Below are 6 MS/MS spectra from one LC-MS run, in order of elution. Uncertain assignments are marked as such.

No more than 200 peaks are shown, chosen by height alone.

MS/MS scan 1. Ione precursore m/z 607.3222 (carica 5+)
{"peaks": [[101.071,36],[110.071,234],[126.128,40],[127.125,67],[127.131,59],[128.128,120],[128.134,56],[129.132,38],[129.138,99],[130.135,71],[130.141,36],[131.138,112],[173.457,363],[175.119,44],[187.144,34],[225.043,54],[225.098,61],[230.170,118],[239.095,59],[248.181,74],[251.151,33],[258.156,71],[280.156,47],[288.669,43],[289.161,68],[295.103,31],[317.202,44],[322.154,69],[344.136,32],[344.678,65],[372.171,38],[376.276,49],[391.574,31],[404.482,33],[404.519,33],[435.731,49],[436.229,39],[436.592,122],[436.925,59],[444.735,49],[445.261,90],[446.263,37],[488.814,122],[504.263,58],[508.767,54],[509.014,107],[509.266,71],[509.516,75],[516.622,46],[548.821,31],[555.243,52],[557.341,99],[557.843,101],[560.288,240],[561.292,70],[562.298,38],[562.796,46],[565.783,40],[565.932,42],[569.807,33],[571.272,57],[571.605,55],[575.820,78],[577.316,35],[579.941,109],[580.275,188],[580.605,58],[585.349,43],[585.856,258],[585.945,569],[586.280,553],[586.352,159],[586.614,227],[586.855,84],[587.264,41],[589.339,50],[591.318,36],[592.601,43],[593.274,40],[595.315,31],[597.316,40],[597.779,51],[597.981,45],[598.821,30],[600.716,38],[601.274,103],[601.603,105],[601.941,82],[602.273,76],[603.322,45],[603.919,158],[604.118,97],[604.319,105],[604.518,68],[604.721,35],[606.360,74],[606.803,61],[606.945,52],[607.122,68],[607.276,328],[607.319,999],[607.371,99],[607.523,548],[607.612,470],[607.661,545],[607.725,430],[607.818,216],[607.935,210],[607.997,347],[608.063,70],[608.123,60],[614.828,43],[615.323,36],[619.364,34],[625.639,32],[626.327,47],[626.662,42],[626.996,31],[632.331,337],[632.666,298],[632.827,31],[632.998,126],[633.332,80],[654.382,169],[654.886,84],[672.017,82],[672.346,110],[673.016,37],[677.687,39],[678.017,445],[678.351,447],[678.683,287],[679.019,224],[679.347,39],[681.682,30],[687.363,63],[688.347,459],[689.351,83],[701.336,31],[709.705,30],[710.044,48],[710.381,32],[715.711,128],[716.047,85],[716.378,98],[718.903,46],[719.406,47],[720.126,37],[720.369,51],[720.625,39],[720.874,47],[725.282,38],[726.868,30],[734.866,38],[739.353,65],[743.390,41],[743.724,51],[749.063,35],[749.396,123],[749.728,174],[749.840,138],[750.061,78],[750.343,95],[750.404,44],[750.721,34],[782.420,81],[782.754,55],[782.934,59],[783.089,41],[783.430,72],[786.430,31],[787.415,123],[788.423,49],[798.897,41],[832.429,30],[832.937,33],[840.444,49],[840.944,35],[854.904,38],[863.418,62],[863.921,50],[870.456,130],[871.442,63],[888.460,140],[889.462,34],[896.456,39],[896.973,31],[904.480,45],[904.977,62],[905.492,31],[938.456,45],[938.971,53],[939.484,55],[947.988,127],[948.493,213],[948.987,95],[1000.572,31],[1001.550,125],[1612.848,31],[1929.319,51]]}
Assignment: (+229.16)-SQN(+0.98)QVTIHSQDQEHGHK(+229.16)ENK(+229.16)
Estimated probability: 0.98
Annotated peaks:
- 376.276: y1
- 619.364: y3
- 488.814: y4^2+
- 557.341: y5^2+
- 585.856: y6^2+
- 654.382: y7^2+
- 436.592: y7^3+
- 718.903: y8^2+
- 782.934: y9^2+
- 840.444: y10^2+
- 904.480: y11^2+
- 603.322: y11^3+
- 947.988: y12^2+
- 632.331: y12^3+
- 678.017: y13^3+
- 715.711: y14^3+
- 749.396: y15^3+
- 782.420: y16^3+
- 317.202: b1
- 445.261: b2
- 560.288: b3
- 688.347: b4
- 787.415: b5
- 888.460: b6
- 1001.550: b7
- 569.807: b8^2+
- 734.866: b11^2+
- 798.897: b12^2+
- 863.418: b13^2+
- 939.484: y12-NH3^2+
- 870.456: b6-H2O
- 871.442: b6-NH3
- 604.319: b9-H2O^2+
- 854.904: b13-NH3^2+
- 603.919: prec-NH3^5+
- 607.319: prec^5+
- 225.098: int(HS)
- 251.151: int(IH)
- 101.071: imm(Q)
- 110.071: imm(H)
- 230.170: tag ion
- 126.128: tag reporter
- 127.125: tag reporter
- 127.131: tag reporter
- 128.128: tag reporter
- 128.134: tag reporter
- 129.132: tag reporter
- 129.138: tag reporter
- 130.135: tag reporter
- 130.141: tag reporter
- 131.138: tag reporter
- 436.925: y7^3+ isotope
- 446.263: b2 isotope
- 557.843: y5^2+ isotope
- 561.292: b3 isotope
- 562.298: b3 2nd isotope
- 586.352: y6^2+ isotope
- 586.855: y6^2+ 2nd isotope
- 604.118: prec-NH3^5+ isotope
- 607.523: prec^5+ isotope
- 607.725: prec^5+ 2nd isotope
- 632.666: y12^3+ isotope
- 632.998: y12^3+ 2nd isotope
- 633.332: y12^3+ 3rd isotope
- 654.886: y7^2+ isotope
- 678.351: y13^3+ isotope
- 678.683: y13^3+ 2nd isotope
- 679.019: y13^3+ 3rd isotope
- 689.351: b4 isotope
- 716.047: y14^3+ isotope
- 716.378: y14^3+ 2nd isotope
- 719.406: y8^2+ isotope
- 749.728: y15^3+ isotope
- 750.061: y15^3+ 2nd isotope
- 782.754: y16^3+ isotope
- 783.089: y16^3+ 2nd isotope
- 783.430: y16^3+ 3rd isotope
- 788.423: b5 isotope
- 840.944: y10^2+ isotope
- 863.921: b13^2+ isotope
- 889.462: b6 isotope
- 904.977: y11^2+ isotope
- 948.493: y12^2+ isotope
- 948.987: y12^2+ 2nd isotope

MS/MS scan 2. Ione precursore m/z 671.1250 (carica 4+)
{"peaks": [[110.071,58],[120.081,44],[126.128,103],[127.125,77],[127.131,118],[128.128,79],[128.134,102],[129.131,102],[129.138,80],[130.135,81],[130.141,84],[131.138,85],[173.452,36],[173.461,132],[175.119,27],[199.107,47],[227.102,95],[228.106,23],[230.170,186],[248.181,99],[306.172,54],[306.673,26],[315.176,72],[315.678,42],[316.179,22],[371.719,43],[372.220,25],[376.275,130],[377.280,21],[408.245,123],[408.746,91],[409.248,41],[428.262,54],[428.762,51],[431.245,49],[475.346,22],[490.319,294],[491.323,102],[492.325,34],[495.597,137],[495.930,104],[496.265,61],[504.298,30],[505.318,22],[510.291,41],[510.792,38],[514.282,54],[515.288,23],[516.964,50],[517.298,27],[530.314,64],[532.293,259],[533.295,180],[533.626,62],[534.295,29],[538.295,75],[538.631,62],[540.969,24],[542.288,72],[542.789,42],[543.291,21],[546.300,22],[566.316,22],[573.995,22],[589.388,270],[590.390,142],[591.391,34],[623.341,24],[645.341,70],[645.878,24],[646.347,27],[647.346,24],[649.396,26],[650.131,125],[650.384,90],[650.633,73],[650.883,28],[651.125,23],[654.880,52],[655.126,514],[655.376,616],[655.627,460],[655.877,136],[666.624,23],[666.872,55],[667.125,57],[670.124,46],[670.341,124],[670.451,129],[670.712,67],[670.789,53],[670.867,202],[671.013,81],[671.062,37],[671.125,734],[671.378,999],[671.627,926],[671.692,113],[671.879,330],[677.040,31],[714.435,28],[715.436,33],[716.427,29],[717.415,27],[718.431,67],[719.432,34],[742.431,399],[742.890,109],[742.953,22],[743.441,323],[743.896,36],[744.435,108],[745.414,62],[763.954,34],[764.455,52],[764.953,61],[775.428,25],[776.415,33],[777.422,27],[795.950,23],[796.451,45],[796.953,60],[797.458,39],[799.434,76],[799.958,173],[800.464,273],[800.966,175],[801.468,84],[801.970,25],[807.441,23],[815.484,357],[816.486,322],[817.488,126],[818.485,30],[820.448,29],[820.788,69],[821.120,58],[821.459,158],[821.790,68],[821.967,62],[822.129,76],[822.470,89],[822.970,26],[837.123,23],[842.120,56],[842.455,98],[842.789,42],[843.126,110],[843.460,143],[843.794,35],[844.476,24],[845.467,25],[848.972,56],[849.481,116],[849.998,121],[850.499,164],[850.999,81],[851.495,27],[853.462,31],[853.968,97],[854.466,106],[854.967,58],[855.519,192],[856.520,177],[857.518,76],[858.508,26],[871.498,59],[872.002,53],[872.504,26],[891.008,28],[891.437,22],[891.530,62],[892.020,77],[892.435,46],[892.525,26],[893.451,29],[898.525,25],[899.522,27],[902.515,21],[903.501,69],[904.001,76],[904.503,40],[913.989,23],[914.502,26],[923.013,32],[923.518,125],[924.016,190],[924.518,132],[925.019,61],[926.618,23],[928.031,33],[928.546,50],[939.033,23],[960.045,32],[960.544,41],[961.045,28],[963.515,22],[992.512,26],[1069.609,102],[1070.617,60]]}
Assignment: no confident match

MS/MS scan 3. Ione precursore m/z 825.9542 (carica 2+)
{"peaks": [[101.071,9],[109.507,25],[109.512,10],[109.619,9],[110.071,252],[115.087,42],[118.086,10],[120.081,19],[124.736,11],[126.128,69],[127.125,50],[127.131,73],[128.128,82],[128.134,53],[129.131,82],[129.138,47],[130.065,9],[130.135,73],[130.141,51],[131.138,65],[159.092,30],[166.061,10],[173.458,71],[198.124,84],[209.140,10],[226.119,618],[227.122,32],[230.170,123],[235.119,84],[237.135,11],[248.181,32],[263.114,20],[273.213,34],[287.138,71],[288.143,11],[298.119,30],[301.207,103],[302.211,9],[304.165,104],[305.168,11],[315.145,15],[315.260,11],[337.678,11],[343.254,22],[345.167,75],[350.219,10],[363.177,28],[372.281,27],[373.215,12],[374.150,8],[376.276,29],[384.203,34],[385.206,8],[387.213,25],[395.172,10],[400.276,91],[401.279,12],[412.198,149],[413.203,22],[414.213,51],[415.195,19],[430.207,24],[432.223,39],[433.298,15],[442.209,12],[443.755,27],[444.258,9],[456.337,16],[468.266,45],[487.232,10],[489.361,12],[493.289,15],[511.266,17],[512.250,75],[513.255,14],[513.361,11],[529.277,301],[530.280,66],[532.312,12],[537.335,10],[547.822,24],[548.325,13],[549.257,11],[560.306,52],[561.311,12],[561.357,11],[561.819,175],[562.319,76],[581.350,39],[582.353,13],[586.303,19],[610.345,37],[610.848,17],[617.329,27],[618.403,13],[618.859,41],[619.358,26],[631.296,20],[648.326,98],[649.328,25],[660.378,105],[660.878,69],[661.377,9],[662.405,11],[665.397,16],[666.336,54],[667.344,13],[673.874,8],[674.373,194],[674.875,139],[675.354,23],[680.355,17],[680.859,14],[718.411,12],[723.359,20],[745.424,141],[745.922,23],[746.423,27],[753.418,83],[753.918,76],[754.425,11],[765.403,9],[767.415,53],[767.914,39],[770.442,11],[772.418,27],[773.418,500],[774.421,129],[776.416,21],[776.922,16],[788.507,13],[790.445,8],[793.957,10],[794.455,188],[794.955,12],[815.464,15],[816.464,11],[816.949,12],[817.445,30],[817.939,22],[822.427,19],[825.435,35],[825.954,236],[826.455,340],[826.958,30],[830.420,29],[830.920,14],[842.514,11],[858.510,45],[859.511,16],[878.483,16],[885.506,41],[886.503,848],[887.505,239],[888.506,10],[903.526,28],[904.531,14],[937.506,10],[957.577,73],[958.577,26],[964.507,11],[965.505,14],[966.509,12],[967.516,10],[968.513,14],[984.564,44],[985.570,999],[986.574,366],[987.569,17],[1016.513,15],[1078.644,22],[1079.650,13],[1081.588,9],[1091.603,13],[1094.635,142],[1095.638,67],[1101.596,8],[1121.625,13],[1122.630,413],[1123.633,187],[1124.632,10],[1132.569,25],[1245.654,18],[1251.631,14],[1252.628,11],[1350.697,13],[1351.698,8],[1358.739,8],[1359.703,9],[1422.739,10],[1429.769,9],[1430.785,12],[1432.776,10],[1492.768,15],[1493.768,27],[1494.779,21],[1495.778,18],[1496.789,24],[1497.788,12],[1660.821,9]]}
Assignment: (+229.16)-AVC(+57.02)GGVLVHPQWV
Estimated probability: 0.99
Annotated peaks:
- 118.086: y1
- 304.165: y2
- 432.223: y3
- 529.277: y4
- 666.336: y5
- 765.403: y6
- 878.483: y7
- 1091.603: y10
- 1251.631: y11
- 1350.697: y12
- 301.207: b1
- 400.276: b2
- 560.306: b3
- 617.329: b4
- 773.418: b6
- 886.503: b7
- 985.570: b8
- 1122.630: b9
- 561.819: b9^2+
- 610.345: b10^2+
- 674.373: b11^2+
- 767.415: b12^2+
- 414.213: y3-H2O
- 415.195: y3-NH3
- 511.266: y4-H2O
- 512.250: y4-NH3
- 273.213: a1
- 372.281: a2
- 532.312: a3
- 745.424: a6
- 858.510: a7
- 957.577: a8
- 1094.635: a9
- 816.949: prec-H2O^2+
- 817.445: prec-NH3^2+
- 825.954: prec^2+
- 198.124: int(PQ-CO)
- 209.140: int(VH-CO)
- 226.119: int(PQ)
- 235.119: int(HP)
- 237.135: int(VH)
- 315.145: int(QW)
- 350.219: int(LVH)
- 363.177: int(HPQ)
- 374.150: int(VC(+57.02)GG)
- 412.198: int(PQW)
- 549.257: int(HPQW)
- 101.071: imm(Q)
- 110.071: imm(H)
- 159.092: imm(W)
- 230.170: tag ion
- 126.128: tag reporter
- 127.125: tag reporter
- 127.131: tag reporter
- 128.128: tag reporter
- 128.134: tag reporter
- 129.131: tag reporter
- 129.138: tag reporter
- 130.135: tag reporter
- 130.141: tag reporter
- 131.138: tag reporter
- 227.122: int(PQ) isotope
- 302.211: b1 isotope
- 305.168: y2 isotope
- 401.279: b2 isotope
- 413.203: int(PQW) isotope
- 513.255: y4-NH3 isotope
- 530.280: y4 isotope
- 561.311: b3 isotope
- 562.319: b9^2+ isotope
- 610.848: b10^2+ isotope
- 667.344: y5 isotope
- 674.875: b11^2+ isotope
- 746.423: a6 isotope
- 767.914: b12^2+ isotope
- 774.421: b6 isotope
- 817.939: prec-NH3^2+ isotope
- 826.455: prec^2+ isotope
- 826.958: prec^2+ 2nd isotope
- 859.511: a7 isotope
- 887.505: b7 isotope
- 888.506: b7 2nd isotope
- 958.577: a8 isotope
- 986.574: b8 isotope
- 987.569: b8 2nd isotope
- 1095.638: a9 isotope
- 1123.633: b9 isotope
- 1124.632: b9 2nd isotope
- 1252.628: y11 isotope
- 1351.698: y12 isotope

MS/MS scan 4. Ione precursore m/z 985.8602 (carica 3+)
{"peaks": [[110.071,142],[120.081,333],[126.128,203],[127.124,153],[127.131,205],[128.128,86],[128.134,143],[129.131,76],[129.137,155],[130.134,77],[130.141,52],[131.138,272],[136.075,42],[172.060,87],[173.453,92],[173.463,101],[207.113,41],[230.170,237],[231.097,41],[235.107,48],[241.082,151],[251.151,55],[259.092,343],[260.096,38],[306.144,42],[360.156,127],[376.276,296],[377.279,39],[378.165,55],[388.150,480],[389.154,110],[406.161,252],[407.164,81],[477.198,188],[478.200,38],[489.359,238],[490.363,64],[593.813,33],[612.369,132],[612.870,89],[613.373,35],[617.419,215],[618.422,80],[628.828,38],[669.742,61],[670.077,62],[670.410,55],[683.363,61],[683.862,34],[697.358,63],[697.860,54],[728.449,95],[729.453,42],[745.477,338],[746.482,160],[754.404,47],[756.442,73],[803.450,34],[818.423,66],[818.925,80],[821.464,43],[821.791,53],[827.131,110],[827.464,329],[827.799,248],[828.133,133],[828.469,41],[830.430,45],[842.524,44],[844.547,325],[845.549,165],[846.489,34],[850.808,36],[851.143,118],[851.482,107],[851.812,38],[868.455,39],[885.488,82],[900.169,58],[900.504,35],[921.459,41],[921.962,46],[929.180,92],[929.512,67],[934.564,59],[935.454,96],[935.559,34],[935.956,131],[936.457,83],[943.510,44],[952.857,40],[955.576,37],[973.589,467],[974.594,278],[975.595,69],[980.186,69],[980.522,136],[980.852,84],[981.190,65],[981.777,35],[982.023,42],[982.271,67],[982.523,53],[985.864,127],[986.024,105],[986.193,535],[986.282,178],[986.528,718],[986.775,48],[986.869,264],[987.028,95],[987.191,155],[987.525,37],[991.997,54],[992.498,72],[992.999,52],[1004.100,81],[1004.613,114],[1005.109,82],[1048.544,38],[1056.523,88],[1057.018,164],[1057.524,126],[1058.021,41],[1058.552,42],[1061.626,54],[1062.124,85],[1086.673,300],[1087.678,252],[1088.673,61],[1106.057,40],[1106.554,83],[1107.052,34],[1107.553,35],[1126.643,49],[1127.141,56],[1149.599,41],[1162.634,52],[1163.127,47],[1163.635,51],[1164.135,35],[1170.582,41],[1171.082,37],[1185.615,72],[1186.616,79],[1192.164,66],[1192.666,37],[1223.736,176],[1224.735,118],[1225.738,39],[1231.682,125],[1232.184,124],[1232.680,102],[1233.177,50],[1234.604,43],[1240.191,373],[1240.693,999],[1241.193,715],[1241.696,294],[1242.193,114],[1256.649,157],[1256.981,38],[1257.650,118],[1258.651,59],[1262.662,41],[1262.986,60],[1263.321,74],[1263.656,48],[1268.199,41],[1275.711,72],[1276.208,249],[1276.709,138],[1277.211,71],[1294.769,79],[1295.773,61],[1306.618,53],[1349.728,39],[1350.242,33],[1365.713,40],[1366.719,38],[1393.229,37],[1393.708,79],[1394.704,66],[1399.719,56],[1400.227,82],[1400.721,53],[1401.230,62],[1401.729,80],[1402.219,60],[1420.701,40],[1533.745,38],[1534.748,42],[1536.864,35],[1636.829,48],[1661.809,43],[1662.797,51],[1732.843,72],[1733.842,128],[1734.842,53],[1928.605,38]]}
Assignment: (+229.16)-ASFAPMEDK(+100.02)LNQAHLEVQQLK(+229.16)
Estimated probability: 0.85
Annotated peaks:
- 376.276: y1
- 489.359: y2
- 617.419: y3
- 745.477: y4
- 844.547: y5
- 973.589: y6
- 1086.673: y7
- 1223.736: y8
- 612.369: y8^2+
- 1294.769: y9
- 1536.864: y11
- 1306.618: b9
- 1533.745: b11
- 1661.809: b12
- 1732.843: b13
- 935.454: b14^2+
- 991.997: b15^2+
- 1056.523: b16^2+
- 1106.057: b17^2+
- 728.449: y4-NH3
- 955.576: y6-H2O
- 980.186: prec-NH3^3+
- 985.864: prec^3+
- 306.144: int(SFA)
- 110.071: imm(H)
- 120.081: imm(F)
- 230.170: tag ion
- 126.128: tag reporter
- 127.124: tag reporter
- 127.131: tag reporter
- 128.128: tag reporter
- 128.134: tag reporter
- 129.131: tag reporter
- 129.137: tag reporter
- 130.134: tag reporter
- 130.141: tag reporter
- 131.138: tag reporter
- 377.279: y1 isotope
- 490.363: y2 isotope
- 612.870: y8^2+ isotope
- 613.373: y8^2+ 2nd isotope
- 618.422: y3 isotope
- 729.453: y4-NH3 isotope
- 746.482: y4 isotope
- 845.549: y5 isotope
- 935.956: b14^2+ isotope
- 936.457: b14^2+ 2nd isotope
- 974.594: y6 isotope
- 975.595: y6 2nd isotope
- 980.522: prec-NH3^3+ isotope
- 980.852: prec-NH3^3+ 2nd isotope
- 981.190: prec-NH3^3+ 3rd isotope
- 992.498: b15^2+ isotope
- 992.999: b15^2+ 2nd isotope
- 1057.018: b16^2+ isotope
- 1057.524: b16^2+ 2nd isotope
- 1058.021: b16^2+ 3rd isotope
- 1087.678: y7 isotope
- 1088.673: y7 2nd isotope
- 1106.554: b17^2+ isotope
- 1107.052: b17^2+ 2nd isotope
- 1107.553: b17^2+ 3rd isotope
- 1224.735: y8 isotope
- 1225.738: y8 2nd isotope
- 1295.773: y9 isotope
- 1534.748: b11 isotope
- 1733.842: b13 isotope
- 1734.842: b13 2nd isotope

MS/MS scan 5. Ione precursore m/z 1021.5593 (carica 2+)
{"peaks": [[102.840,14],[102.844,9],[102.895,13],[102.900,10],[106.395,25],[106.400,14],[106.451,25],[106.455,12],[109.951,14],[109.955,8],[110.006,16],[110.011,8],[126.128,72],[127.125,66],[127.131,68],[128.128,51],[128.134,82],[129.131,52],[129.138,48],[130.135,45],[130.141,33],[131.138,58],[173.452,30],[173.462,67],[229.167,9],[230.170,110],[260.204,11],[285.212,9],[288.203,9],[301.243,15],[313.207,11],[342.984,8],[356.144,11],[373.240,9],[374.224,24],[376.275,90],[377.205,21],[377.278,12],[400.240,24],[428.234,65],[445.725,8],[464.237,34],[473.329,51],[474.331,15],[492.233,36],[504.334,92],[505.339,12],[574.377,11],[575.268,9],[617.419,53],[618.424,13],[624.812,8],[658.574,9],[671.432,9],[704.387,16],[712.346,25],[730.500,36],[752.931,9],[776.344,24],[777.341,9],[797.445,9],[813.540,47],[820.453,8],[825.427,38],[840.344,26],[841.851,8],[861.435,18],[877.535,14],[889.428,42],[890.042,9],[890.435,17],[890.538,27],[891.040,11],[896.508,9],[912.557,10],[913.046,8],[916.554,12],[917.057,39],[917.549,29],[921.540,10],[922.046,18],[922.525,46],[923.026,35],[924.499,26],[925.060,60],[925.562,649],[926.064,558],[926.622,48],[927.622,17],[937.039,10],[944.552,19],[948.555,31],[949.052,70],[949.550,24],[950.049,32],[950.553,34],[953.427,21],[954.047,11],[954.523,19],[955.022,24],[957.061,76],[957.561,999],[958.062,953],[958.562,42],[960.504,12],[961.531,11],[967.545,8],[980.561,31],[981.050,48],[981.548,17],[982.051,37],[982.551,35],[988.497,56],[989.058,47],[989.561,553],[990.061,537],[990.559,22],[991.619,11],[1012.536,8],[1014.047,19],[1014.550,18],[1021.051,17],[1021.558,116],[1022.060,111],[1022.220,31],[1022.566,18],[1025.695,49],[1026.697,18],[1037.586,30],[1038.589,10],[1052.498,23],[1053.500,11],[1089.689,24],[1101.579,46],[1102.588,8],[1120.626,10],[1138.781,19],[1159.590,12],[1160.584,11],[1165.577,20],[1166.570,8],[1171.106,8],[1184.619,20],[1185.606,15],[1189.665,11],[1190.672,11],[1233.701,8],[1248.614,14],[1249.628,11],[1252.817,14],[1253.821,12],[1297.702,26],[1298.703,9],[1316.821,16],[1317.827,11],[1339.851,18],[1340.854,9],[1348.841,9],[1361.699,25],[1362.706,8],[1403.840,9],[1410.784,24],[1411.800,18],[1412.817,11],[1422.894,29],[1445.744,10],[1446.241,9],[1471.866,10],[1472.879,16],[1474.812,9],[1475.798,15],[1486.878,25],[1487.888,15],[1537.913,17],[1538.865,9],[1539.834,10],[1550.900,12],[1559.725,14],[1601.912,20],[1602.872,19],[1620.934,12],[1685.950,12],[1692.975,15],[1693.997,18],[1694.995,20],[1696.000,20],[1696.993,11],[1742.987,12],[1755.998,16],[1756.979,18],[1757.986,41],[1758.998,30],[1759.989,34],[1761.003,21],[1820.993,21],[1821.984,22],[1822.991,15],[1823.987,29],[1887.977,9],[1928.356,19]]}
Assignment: (+229.16)-M(+31.99)DMSNIVLM(+15.99)LIQK(+229.16)
Estimated probability: 0.30
Close rivals: (+229.16)-MDM(+31.99)SNIVLM(+15.99)LIQK(+229.16), 0.10
Too few site-determining ions to place the modification firmly.
Annotated peaks, taking the likeliest candidate:
- 376.275: y1
- 504.334: y2
- 617.419: y3
- 730.500: y4
- 877.535: y5
- 1089.689: y7
- 1316.821: y9
- 1403.840: y10
- 840.344: b5
- 953.427: b6
- 1052.498: b7
- 1165.577: b8
- 813.540: y5-CH4SO
- 926.622: y6-CH4SO
- 1025.695: y7-CH4SO
- 1138.781: y8-CH4SO
- 1252.817: y9-CH4SO
- 1339.851: y10-CH4SO
- 1248.614: b9-CH4SO
- 1361.699: b10-CH4SO
- 989.561: prec-CH4SO^2+
- 1021.558: prec^2+
- 230.170: tag ion
- 126.128: tag reporter
- 127.125: tag reporter
- 127.131: tag reporter
- 128.128: tag reporter
- 128.134: tag reporter
- 129.131: tag reporter
- 129.138: tag reporter
- 130.135: tag reporter
- 130.141: tag reporter
- 131.138: tag reporter
- 377.278: y1 isotope
- 505.339: y2 isotope
- 618.424: y3 isotope
- 927.622: y6-CH4SO isotope
- 990.061: prec-CH4SO^2+ isotope
- 990.559: prec-CH4SO^2+ 2nd isotope
- 1022.060: prec^2+ isotope
- 1022.566: prec^2+ 2nd isotope
- 1026.697: y7-CH4SO isotope
- 1053.500: b7 isotope
- 1166.570: b8 isotope
- 1249.628: b9-CH4SO isotope
- 1253.821: y9-CH4SO isotope
- 1317.827: y9 isotope
- 1340.854: y10-CH4SO isotope
- 1362.706: b10-CH4SO isotope

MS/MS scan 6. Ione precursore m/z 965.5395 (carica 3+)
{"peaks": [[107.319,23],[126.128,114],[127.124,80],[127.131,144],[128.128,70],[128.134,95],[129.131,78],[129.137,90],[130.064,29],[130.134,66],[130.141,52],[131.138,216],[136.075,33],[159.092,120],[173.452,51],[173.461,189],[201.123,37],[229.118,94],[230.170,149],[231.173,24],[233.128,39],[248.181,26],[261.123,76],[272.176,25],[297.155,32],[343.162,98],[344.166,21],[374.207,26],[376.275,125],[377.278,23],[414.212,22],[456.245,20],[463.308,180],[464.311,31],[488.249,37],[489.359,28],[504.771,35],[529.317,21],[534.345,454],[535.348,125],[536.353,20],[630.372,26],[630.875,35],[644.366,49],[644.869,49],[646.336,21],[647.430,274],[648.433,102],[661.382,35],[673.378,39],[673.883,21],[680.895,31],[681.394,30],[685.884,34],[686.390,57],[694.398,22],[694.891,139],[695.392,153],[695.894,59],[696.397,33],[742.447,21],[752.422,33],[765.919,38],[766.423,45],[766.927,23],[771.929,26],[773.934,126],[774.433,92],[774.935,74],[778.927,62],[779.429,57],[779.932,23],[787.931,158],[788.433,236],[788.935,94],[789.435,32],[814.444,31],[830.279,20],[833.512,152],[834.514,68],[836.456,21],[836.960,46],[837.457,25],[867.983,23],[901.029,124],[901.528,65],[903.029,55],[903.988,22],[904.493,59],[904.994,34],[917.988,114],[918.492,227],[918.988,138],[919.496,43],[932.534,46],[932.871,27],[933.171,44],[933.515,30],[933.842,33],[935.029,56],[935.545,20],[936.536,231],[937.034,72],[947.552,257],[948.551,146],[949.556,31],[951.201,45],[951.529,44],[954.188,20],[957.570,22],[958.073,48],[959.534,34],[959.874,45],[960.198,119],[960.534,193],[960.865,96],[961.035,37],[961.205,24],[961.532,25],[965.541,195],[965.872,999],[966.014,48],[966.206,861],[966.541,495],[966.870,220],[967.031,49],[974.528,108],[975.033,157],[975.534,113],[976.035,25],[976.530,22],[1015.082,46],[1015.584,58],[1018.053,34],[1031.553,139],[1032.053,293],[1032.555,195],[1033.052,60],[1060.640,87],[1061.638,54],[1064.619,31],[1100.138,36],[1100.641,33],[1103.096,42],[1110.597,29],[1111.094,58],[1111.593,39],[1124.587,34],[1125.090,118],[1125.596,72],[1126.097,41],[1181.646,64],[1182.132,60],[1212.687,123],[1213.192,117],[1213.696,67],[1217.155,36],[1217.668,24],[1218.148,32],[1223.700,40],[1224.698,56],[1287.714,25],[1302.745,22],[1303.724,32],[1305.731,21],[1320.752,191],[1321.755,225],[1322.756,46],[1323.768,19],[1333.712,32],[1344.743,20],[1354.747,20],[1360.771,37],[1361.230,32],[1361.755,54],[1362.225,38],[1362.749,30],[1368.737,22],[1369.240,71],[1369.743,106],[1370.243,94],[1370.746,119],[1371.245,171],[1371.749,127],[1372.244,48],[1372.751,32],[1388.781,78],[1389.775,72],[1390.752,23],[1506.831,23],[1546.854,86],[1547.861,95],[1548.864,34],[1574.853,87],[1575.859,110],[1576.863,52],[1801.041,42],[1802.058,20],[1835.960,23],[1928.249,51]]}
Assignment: (+229.16)-AK(+100.02)RPGIYTATWPYLNWIASK(+229.16)
Estimated probability: 0.90
Annotated peaks:
- 376.275: y1
- 463.308: y2
- 534.345: y3
- 647.430: y4
- 833.512: y5
- 947.552: y6
- 1060.640: y7
- 1223.700: y8
- 1320.752: y9
- 1506.831: y10
- 789.435: y18^3+
- 529.317: b2
- 644.366: b9^2+
- 1388.781: b10
- 694.891: b10^2+
- 1574.853: b11
- 787.931: b11^2+
- 836.456: b12^2+
- 917.988: b13^2+
- 974.528: b14^2+
- 1031.553: b15^2+
- 1124.587: b16^2+
- 1302.745: y9-H2O
- 1303.724: y9-NH3
- 935.545: b6-NH3
- 685.884: b10-H2O^2+
- 778.927: b11-H2O^2+
- 1360.771: a10
- 1546.854: a11
- 959.534: prec-H2O^3+
- 965.541: prec^3+
- 374.207: int(PYL)
- 414.212: int(LNW)
- 488.249: int(PYLN)
- 136.075: imm(Y)
- 159.092: imm(W)
- 230.170: tag ion
- 126.128: tag reporter
- 127.124: tag reporter
- 127.131: tag reporter
- 128.128: tag reporter
- 128.134: tag reporter
- 129.131: tag reporter
- 129.137: tag reporter
- 130.134: tag reporter
- 130.141: tag reporter
- 131.138: tag reporter
- 231.173: tag ion isotope
- 377.278: y1 isotope
- 464.311: y2 isotope
- 535.348: y3 isotope
- 536.353: y3 2nd isotope
- 644.869: b9^2+ isotope
- 648.433: y4 isotope
- 695.392: b10^2+ isotope
- 695.894: b10^2+ 2nd isotope
- 696.397: b10^2+ 3rd isotope
- 779.429: b11-H2O^2+ isotope
- 779.932: b11-H2O^2+ 2nd isotope
- 788.433: b11^2+ isotope
- 788.935: b11^2+ 2nd isotope
- 834.514: y5 isotope
- 918.492: b13^2+ isotope
- 918.988: b13^2+ 2nd isotope
- 919.496: b13^2+ 3rd isotope
- 948.551: y6 isotope
- 949.556: y6 2nd isotope
- 959.874: prec-H2O^3+ isotope
- 975.033: b14^2+ isotope
- 975.534: b14^2+ 2nd isotope
- 976.035: b14^2+ 3rd isotope
- 1032.053: b15^2+ isotope
- 1032.555: b15^2+ 2nd isotope
- 1033.052: b15^2+ 3rd isotope
- 1061.638: y7 isotope
- 1224.698: y8 isotope
- 1321.755: y9 isotope
- 1322.756: y9 2nd isotope
- 1323.768: y9 3rd isotope
- 1389.775: b10 isotope
- 1547.861: a11 isotope
- 1548.864: a11 2nd isotope
- 1575.859: b11 isotope
- 1576.863: b11 2nd isotope

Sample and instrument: Source species: Homo sapiens. Sample conditions: material: sperm from semen; clinical group: normal. Proteins were subjected to digestion with trypsin. For these measurements the instrument was Orbitrap Fusion and fragmentation was done by HCD.